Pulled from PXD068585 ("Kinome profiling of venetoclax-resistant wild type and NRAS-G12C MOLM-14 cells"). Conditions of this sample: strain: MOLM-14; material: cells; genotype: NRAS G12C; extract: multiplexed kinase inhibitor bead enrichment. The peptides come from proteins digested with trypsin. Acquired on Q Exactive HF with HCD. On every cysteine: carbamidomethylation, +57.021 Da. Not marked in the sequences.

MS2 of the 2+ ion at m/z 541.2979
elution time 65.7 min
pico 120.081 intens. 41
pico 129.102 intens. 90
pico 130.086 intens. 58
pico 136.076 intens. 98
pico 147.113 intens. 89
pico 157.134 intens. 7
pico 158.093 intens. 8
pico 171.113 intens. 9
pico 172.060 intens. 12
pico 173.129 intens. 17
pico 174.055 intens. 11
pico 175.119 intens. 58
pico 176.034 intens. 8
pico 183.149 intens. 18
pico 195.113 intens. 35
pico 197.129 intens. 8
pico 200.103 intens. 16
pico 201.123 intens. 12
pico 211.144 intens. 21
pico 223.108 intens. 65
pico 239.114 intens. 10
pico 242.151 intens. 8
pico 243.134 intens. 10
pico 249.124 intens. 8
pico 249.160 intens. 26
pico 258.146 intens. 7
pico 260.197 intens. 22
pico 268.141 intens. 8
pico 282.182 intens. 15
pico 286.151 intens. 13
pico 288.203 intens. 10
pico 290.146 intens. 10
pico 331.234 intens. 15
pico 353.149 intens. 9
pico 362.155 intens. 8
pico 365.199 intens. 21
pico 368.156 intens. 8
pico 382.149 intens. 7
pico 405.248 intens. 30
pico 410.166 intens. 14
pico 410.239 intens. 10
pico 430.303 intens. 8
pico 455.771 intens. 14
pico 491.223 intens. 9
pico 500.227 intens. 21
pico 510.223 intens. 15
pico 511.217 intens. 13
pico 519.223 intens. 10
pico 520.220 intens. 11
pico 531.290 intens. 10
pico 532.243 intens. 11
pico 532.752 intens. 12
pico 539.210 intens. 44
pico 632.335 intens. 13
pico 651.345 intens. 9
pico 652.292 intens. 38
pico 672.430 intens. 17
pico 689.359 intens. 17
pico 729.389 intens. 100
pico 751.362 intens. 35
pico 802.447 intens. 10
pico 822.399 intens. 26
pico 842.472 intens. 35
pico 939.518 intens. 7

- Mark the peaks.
  147.113 is y1, 260.197 is y2, 331.234 is y3, 430.303 is y4, 672.430 is y6, 405.248 is y7²⁺, 455.771 is y8²⁺, 172.060 is b1, 410.166 is b3, 539.210 is b4, 652.292 is b5, 751.362 is b6, 822.399 is b7, 129.102 is y1-H2O, 130.086 is y1-NH3, 511.217 is a4, 368.156 is internal THE

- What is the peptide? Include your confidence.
  - (ac)-ETHEIVALK | 0.90

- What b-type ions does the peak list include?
  b1, b3, b4, b5, b6 and b7.

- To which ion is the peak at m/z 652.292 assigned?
  mz=652.292; ion=b5; description=the first 5 residues (ETHEI), charge 1+

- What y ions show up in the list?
  y1, y2, y3, y4, y6, y7 and y8.

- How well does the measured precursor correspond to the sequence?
  m/z (calc) = 541.2980; error = -0.3 ppm.